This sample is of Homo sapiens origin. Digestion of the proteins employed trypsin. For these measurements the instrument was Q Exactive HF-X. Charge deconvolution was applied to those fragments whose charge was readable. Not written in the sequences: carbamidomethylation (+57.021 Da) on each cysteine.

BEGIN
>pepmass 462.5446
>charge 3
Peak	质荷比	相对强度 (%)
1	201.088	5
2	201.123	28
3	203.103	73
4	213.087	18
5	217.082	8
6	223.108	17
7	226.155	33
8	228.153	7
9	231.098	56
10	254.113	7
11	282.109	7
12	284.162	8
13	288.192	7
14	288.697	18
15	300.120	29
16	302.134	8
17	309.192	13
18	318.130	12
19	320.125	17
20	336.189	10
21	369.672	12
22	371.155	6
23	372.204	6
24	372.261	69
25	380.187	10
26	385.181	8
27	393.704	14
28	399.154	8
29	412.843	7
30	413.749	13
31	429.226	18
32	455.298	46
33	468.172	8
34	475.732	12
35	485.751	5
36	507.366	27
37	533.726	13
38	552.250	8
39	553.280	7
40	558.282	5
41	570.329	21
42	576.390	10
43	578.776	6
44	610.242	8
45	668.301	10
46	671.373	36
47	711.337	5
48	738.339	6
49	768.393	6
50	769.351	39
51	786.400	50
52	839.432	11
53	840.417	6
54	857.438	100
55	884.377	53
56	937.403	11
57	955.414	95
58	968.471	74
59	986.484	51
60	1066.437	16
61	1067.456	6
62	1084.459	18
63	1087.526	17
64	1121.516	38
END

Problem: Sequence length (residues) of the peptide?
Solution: The peptide is 12 residues long.

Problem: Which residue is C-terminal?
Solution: K, lysine.

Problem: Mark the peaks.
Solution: 372.261 -> y3 | 553.280 -> y4 | 668.301 -> y5 | 769.351 -> y6 | 385.181 -> y6 2+ | 884.377 -> y7 | 955.414 -> y8 | 1084.459 -> y9 | 201.123 -> b2 | 455.298 -> y4-H3PO4 | 228.153 -> y4-H3PO4 2+ | 570.329 -> y5-H3PO4 | 671.373 -> y6-H3PO4 | 336.189 -> y6-H3PO4 2+ | 786.400 -> y7-H3PO4 | 393.704 -> y7-H3PO4 2+ | 857.438 -> y8-H3PO4 | 937.403 -> y8-H2O | 429.226 -> y8-H3PO4 2+ | 986.484 -> y9-H3PO4 | 1066.437 -> y9-H2O | 533.726 -> y9-H2O 2+ | 1087.526 -> y10-H3PO4 | 284.162 -> b3-H2O | 201.088 -> int EA | 203.103 -> int TE-CO | 213.087 -> int TE-H2O | 217.082 -> int DT | 226.155 -> int PK | 231.098 -> int TE | 300.120 -> int STE-H2O | 302.134 -> int TEA | 318.130 -> int STE

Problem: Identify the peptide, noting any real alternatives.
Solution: LSTEADTDT(ph)PKK (99%)

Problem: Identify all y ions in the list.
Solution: y3, y4, y5, y6, y7, y8 and y9.

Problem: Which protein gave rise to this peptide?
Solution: Histone-lysine N-methyltransferase SETD2 (SETD2, Q9BYW2), residues 1864 to 1875.